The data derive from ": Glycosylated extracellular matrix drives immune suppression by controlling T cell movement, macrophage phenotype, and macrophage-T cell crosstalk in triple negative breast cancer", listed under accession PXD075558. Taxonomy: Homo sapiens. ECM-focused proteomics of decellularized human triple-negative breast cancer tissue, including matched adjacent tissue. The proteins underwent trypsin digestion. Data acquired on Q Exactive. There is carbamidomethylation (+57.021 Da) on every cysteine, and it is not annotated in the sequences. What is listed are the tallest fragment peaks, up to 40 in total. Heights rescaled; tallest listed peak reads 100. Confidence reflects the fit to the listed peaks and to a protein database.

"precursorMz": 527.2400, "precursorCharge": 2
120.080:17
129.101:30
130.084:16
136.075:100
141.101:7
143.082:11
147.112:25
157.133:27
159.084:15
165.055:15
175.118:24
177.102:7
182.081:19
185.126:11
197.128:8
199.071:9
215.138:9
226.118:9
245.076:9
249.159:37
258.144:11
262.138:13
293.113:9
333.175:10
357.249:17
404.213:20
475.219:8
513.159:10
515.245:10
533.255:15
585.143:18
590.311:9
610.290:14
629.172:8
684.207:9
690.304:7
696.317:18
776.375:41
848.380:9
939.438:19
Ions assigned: 147.112 is y(1); 262.138 is y(2); 333.175 is y(3); 404.213 is y(4); 533.255 is y(5); 696.317 is y(6); 245.076 is b(2); 129.101 is y(1)-H2O; 130.084 is y(1)-NH3; 515.245 is y(5)-H2O; 136.075 is Y immonium
Best hit: EDLYEAADK
Confidence: 99%
Chemical formula: C45H68N10O19; Monoisotopic mass: 1052.4662 Da; Explained intensity: 39%; Bond coverage: 7 of 8; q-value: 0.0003; From protein: Prostaglandin E synthase 2 (PTGES2, Q9H7Z7); Taxon: Homo sapiens; Measured neutral mass: 1052.465 Da